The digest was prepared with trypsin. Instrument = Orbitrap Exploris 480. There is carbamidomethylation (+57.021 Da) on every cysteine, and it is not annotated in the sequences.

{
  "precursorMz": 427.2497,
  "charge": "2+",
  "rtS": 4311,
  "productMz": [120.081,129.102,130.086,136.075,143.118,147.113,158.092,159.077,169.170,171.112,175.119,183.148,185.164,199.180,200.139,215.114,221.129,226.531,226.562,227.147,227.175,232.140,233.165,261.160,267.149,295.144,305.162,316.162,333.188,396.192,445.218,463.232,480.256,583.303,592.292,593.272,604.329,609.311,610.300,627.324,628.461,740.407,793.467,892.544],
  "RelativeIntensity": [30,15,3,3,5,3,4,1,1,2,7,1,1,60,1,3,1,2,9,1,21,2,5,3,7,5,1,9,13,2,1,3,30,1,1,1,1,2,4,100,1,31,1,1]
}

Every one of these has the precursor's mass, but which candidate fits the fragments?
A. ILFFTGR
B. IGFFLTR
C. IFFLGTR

Answer: A
Matching the b and y ions to the spectrum gives 7 for A, 3 for B and 4 for C.

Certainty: almost certain
Assigned peaks: 120.081: immonium F, 158.092: y1-NH3+, 159.077: int. TG, 175.119: y1+, 199.180: a2+, 215.114: y2-NH3+, 227.175: b2+, 232.140: y2+, 233.165: int. LF-CO, 261.160: int. LF, 267.149: int. FF-CO, 295.144: int. FF, 305.162: y5-H2O++, 316.162: y3-NH3+, 333.188: y3+, 396.192: int. FFT, 463.232: y4-NH3+, 480.256: y4+, 609.311: y5-H2O+, 610.300: y5-NH3+, 627.324: y5+, 740.407: y6+